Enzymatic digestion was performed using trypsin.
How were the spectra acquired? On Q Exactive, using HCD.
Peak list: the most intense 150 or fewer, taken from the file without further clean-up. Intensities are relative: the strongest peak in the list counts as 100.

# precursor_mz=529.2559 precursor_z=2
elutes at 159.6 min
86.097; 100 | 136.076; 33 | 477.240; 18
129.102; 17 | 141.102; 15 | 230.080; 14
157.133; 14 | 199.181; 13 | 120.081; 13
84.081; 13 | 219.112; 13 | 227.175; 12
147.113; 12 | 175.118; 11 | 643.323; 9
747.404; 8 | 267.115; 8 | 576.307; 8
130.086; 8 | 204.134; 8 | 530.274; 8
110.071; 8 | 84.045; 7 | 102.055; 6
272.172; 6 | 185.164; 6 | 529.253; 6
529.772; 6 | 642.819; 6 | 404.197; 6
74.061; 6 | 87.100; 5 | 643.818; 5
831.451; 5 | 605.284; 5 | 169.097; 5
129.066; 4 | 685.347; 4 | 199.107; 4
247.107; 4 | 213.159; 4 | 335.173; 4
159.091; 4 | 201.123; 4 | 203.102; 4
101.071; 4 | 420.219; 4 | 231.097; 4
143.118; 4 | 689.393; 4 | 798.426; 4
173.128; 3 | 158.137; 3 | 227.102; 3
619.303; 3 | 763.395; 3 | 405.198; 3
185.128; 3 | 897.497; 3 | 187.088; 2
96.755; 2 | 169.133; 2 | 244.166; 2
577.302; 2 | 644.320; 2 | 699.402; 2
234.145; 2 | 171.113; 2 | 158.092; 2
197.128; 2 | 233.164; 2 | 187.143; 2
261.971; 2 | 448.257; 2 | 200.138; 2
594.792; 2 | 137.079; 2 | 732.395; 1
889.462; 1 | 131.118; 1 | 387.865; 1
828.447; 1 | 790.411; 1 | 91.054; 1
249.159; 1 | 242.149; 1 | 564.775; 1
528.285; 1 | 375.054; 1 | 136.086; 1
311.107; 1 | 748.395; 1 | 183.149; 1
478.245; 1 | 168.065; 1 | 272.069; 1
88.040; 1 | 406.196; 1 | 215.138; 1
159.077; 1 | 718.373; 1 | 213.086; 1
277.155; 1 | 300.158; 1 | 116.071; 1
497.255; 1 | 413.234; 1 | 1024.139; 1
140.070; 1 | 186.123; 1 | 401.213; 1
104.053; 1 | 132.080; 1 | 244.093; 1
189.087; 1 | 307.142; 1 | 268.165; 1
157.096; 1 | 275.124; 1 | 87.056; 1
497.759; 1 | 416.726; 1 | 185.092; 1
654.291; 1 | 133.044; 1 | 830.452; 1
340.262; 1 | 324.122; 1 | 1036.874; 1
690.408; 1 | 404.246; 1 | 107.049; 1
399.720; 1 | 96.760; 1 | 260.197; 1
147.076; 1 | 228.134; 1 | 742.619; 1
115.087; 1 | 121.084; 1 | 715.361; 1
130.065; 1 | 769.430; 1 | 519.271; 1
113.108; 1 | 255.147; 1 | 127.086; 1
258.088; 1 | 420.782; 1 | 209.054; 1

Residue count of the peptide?
Number of residues: 9.

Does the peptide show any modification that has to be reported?
Yes, specifically oxidation on M2.

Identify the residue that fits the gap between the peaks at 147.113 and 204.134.
Spacing 57.021 -> glycine (G), residue mass 57.021.

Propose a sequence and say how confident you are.
YM(ox)GIELMGK
Conf.: confident, 99%

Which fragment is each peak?
immonium E-H2O	84.045
immonium K-NH3	84.081
immonium L/I	86.097
immonium L/I iso1	87.100
immonium E	102.055
immonium M	104.053
y1-H2O	129.102
y1-NH3	130.086
immonium Y	136.076
immonium Y iso1	137.079
y1	147.113
y2-H2O	186.123
y2	204.134
b2-CH4SO	247.107
GIE internal	300.158
b2	311.107
y3	335.173
y4	448.257
precursor-CH4SO(2+)	497.255
precursor-CH4SO(2+) iso1	497.759
precursor(2+)	529.253
y5	577.302
y7	747.404

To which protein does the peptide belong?
D-3-phosphoglycerate dehydrogenase (TRIADDRAFT_37449, B3RTC6, Trichoplax adhaerens), residues 136 to 144.

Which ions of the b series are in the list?
b2.

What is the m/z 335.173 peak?
m/z 335.173 is due to y3, that is, the last 3 residues (MGK), charge 1+.